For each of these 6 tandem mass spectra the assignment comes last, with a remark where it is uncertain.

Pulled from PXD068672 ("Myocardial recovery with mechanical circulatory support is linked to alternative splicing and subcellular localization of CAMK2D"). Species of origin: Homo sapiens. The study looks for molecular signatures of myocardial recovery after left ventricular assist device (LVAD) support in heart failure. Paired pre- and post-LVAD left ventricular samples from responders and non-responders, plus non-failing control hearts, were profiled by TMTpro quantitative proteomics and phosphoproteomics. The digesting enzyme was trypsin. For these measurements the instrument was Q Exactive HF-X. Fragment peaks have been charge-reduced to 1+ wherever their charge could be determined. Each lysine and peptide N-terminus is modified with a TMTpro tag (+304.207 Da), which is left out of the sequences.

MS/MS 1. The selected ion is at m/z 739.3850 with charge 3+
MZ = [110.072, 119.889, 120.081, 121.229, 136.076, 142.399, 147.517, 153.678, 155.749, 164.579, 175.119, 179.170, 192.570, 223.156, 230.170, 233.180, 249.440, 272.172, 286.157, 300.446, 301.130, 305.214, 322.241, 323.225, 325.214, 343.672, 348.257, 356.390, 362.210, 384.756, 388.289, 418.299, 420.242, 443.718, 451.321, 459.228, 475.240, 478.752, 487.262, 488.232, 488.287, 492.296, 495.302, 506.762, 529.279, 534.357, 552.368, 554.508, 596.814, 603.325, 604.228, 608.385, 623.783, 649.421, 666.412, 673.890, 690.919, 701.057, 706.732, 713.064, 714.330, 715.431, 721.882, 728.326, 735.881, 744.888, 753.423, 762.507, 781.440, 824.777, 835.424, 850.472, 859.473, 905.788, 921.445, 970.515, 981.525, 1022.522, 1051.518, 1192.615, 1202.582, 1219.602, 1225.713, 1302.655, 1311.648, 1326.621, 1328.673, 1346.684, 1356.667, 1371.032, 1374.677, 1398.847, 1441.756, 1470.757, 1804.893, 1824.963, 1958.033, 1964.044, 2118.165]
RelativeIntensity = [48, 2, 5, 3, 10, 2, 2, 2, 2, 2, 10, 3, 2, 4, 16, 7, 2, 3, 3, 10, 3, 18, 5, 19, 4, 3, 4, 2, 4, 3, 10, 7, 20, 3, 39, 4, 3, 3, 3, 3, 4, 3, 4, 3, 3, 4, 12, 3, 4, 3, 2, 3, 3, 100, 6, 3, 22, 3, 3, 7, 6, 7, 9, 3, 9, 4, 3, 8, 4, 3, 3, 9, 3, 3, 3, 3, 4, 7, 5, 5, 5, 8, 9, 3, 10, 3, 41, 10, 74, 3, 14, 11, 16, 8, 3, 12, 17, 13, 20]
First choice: DFRYST[Phospho]YHIPTK (prob. 0.70); or DFRYS[Phospho]TYHIPTK (prob. 0.25)
Localization is not certain.
Ions assigned for the leading candidate:
110.072 immonium H
120.081 immonium F
136.076 immonium Y
305.214 whole tag
325.214 y3 2+
362.210 b3 2+
420.242 b1
451.321 y1
487.262 b5 2+
534.357 y2-H2O
552.368 y2
649.421 y3
706.732 p-H3PO4 3+
762.507 y4
1219.602 b7-H3PO4
1356.667 b8-H3PO4

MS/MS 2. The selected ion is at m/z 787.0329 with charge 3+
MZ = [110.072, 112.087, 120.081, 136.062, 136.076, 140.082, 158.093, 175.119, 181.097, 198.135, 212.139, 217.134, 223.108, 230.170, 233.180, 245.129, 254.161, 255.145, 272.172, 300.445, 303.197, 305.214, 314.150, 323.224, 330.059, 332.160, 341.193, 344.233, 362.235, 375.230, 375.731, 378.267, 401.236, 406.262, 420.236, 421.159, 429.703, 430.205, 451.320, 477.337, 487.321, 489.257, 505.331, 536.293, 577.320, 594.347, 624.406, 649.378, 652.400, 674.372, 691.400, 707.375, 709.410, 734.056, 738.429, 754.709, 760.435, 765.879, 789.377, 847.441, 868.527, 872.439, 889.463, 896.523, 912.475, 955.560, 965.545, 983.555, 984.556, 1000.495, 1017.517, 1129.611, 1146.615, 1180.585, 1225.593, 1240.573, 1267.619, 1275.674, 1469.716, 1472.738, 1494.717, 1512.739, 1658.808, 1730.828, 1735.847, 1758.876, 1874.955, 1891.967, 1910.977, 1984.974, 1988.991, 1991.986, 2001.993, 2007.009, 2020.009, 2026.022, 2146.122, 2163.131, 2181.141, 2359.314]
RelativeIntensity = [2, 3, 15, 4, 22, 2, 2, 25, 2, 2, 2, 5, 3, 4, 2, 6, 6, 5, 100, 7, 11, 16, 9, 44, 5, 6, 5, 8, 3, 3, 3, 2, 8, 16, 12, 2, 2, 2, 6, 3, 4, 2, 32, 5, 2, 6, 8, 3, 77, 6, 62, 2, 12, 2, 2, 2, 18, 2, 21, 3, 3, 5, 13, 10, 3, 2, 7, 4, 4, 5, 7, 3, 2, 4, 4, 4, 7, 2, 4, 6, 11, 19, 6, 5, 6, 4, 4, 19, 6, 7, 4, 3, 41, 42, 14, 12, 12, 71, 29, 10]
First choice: TVFPFSYQES[Phospho]PPRS[Phospho]PR (prob. 0.99)
Cleavages seen: 9 of 15
Ions assigned:
112.087 immonium R-NH3
120.081 immonium F
136.076 immonium Y
158.093 y1-NH3
175.119 y1
217.134 int FP-CO
245.129 int FP
254.161 y2-H2O
255.145 y2-NH3
272.172 y2
305.214 whole tag
314.150 int PFS-H2O
332.160 int PFS
341.193 y3-H3PO4
378.267 a1
406.262 b1
421.159 y3-H2O
429.703 y7-H3PO4 2+
477.337 a2
487.321 b2-H2O
505.331 b2
594.347 y5-H3PO4
624.406 a3
652.400 b3
691.400 y6-H3PO4
789.377 y6
868.527 a5
896.523 b5
955.560 a6
965.545 b6-H2O
983.555 b6
984.556 b6 M+1
1146.615 b7
1472.738 b10-H3PO4

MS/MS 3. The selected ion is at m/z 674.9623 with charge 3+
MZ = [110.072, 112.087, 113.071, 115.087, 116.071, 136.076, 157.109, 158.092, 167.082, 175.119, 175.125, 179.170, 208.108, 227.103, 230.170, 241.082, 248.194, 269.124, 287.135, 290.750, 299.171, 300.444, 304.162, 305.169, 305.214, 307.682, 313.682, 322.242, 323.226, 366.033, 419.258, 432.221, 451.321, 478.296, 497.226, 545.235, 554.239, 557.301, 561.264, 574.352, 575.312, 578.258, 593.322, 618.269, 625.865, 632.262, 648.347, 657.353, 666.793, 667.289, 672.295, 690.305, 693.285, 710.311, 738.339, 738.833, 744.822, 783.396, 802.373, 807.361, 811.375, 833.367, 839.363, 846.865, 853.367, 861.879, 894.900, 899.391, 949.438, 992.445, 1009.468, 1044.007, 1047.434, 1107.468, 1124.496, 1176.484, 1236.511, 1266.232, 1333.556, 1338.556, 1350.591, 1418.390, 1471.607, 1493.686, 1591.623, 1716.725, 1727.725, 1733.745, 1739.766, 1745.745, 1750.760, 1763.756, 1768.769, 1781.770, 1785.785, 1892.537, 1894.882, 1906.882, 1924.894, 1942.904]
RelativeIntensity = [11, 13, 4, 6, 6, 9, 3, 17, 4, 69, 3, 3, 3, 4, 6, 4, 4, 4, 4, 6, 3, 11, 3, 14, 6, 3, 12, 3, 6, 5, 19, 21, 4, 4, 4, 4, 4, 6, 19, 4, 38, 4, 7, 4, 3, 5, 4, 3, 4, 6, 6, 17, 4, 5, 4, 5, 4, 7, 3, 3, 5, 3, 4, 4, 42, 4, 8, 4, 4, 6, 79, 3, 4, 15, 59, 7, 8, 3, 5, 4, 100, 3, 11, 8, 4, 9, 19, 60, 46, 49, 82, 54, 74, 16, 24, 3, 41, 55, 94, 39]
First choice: NSS[Phospho]PEDRYEEQER (prob. 0.95)
Cleavages seen: 10 of 12
Ions assigned:
112.087 immonium R-NH3
136.076 immonium Y
157.109 y1-H2O
158.092 y1-NH3
175.119 y1
227.103 int PE
287.135 y2-NH3
304.162 y2
305.214 whole tag
419.258 b1
432.221 y3
478.296 a2
554.239 y8-NH3 2+
561.264 y4
575.312 b3-H3PO4
578.258 int RYEE
618.269 y9-H2O 2+
666.793 y10-H2O 2+
667.289 b8 2+
672.295 y5-H2O
690.305 y5
710.311 y11-H3PO4 2+
811.375 b11-H3PO4 2+
853.367 y6
899.391 b5
992.445 y7-NH3
1009.468 y7
1107.468 y8-NH3
1124.496 y8
1236.511 y9-NH3
1350.591 y10
1493.686 b10-H3PO4

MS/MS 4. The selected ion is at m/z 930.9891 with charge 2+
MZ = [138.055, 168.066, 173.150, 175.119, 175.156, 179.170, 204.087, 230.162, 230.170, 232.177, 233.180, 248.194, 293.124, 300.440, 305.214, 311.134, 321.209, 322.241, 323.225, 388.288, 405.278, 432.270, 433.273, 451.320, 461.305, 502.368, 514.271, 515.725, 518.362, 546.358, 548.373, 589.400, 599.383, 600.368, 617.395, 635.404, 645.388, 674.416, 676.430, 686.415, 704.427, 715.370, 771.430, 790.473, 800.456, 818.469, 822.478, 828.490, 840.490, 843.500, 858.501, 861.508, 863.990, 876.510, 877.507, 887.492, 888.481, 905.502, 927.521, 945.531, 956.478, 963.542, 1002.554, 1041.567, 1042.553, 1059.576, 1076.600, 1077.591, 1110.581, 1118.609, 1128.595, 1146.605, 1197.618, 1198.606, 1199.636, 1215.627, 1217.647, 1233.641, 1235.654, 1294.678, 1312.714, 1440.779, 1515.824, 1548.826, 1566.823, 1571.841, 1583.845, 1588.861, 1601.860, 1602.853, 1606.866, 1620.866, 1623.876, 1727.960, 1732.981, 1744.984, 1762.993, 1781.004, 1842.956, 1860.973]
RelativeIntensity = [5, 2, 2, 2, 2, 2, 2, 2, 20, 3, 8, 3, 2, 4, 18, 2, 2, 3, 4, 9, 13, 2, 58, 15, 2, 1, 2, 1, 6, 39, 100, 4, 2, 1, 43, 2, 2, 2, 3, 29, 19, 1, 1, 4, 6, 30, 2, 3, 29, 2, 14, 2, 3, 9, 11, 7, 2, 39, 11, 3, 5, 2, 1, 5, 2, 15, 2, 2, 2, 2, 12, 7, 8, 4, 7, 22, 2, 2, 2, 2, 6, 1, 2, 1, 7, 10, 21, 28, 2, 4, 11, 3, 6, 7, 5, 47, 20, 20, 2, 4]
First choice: QIASNSPGSS[Phospho]PK (prob. 0.80); or QIASNSPGS[Phospho]SPK (prob. 0.15)
Localization is not certain.
Ions assigned for the leading candidate:
305.214 whole tag
405.278 a1
433.273 b1
451.320 y1
518.362 a2
546.358 b2
548.373 y2
589.400 a3
599.383 b3-H2O
600.368 b3-NH3
617.395 b3
676.430 a4
686.415 b4-H2O
704.427 b4
715.370 y3
790.473 a5
800.456 b5-H2O
818.469 b5
858.501 y6-H3PO4
877.507 a6
887.492 b6-H2O
888.481 b6-NH3
905.502 b6
945.531 y7-H3PO4
956.478 y6
1002.554 b7
1041.567 b8-H2O
1042.553 b8-NH3
1059.576 b8
1118.609 a9
1128.595 b9-H2O
1146.605 b9
1215.627 b10-H3PO4
1217.647 y10-H3PO4
1860.973 p

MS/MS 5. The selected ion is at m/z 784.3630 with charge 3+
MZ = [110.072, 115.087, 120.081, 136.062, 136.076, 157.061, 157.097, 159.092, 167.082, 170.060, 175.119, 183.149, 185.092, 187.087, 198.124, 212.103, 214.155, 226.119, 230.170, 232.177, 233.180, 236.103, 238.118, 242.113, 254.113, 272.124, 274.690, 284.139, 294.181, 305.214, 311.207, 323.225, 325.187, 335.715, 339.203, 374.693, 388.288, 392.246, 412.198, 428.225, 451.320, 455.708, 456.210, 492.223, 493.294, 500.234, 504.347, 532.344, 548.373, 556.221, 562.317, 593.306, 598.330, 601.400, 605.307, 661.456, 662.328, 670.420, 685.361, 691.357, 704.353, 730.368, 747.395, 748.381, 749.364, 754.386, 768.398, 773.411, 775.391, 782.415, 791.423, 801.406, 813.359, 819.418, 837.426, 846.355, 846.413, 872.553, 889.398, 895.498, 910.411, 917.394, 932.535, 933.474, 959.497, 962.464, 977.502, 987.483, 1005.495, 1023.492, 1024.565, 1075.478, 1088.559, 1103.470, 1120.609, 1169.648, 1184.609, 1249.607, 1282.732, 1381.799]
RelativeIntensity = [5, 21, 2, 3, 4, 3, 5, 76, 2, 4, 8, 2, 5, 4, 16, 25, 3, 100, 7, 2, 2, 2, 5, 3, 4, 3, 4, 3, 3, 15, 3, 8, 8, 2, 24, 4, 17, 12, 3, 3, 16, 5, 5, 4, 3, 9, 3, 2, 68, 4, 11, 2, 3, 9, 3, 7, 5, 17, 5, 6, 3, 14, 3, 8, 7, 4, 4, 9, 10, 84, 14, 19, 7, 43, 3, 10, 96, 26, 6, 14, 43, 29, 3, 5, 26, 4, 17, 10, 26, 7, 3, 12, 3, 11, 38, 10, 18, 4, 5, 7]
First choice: STS[Phospho]EGAWPQLPSGLSM[Oxidation]M[Oxidation]R (prob. 0.95)
Cleavages seen: 10 of 17
Ions assigned:
159.092 immonium W
175.119 y1
242.113 int PSG
305.214 whole tag
339.203 int PQL
392.246 b1
412.198 int WPQ
455.708 y8 2+
456.210 y8 2+ M+1
492.223 y4-CH4SO
493.294 b2
556.221 y4
562.317 b3-H3PO4
605.307 y5-CH4SO
662.328 y6-CH4SO
691.357 b4-H3PO4
748.381 b5-H3PO4
749.364 y7-CH4SO
813.359 y7
819.418 b6-H3PO4
846.355 b5
846.413 y8-CH4SO
889.398 a6
910.411 y8
917.394 b6
959.497 y9-CH4SO
1005.495 b7-H3PO4
1023.492 y9
1075.478 a7
1103.470 b7
1184.609 y11-CH4SO

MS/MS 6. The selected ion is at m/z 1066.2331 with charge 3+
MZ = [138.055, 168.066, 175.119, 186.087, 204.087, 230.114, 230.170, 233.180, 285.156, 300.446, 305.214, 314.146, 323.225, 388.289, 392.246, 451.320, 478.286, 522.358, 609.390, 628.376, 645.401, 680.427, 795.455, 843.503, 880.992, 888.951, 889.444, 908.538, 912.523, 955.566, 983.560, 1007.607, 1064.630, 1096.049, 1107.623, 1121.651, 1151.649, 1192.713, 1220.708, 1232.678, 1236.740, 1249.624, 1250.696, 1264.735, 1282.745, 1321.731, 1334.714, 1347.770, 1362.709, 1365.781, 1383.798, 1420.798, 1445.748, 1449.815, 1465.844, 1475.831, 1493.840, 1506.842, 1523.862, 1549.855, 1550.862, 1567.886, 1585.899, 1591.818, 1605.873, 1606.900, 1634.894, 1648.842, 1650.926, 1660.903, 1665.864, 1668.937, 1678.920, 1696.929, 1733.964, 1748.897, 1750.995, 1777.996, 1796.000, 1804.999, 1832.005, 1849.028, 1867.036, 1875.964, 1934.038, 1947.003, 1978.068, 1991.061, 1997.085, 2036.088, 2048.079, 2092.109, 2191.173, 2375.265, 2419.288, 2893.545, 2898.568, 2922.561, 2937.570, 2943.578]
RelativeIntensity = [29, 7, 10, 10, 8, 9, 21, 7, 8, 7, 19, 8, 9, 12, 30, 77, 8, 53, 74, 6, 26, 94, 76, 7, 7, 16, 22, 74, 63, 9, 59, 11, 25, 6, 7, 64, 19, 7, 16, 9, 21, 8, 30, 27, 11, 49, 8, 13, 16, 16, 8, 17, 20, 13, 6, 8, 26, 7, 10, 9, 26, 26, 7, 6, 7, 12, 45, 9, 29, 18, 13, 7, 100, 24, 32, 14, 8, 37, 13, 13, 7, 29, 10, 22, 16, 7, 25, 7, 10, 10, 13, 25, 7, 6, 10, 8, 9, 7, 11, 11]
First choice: SPRPTS[Phospho]APAITQGQVAEGGVLDASAK (prob. 0.98)
Cleavages seen: 19 of 25
Ions assigned:
186.087 int QG
230.114 int TQ
285.156 int GQV
305.214 whole tag
314.146 int QGQ
392.246 b1
451.320 y1
522.358 y2
609.390 y3
628.376 b3-NH3
645.401 b3
680.427 y4
795.455 y5
843.503 b5
888.951 b14 2+
908.538 y6
912.523 b6-H3PO4
983.560 b7-H3PO4
1007.607 y7
1064.630 y8
1121.651 y9
1151.649 b9-H3PO4
1232.678 y10-H2O
1249.624 b9
1250.696 y10
1264.735 b10-H3PO4
1321.731 y11
1334.714 a10
1362.709 b10
1365.781 b11-H3PO4
1420.798 y12
1445.748 b11-H2O
1493.840 b12-H3PO4
1550.862 b13-H3PO4
1591.818 b12
1605.873 y14
1648.842 b13
1678.920 b14-H3PO4
1777.996 b15-H3PO4
1849.028 b16-H3PO4
1875.964 b15
1947.003 b16
1978.068 b17-H3PO4
2092.109 b19-H3PO4
2191.173 b20-H3PO4
2419.288 b22-H3PO4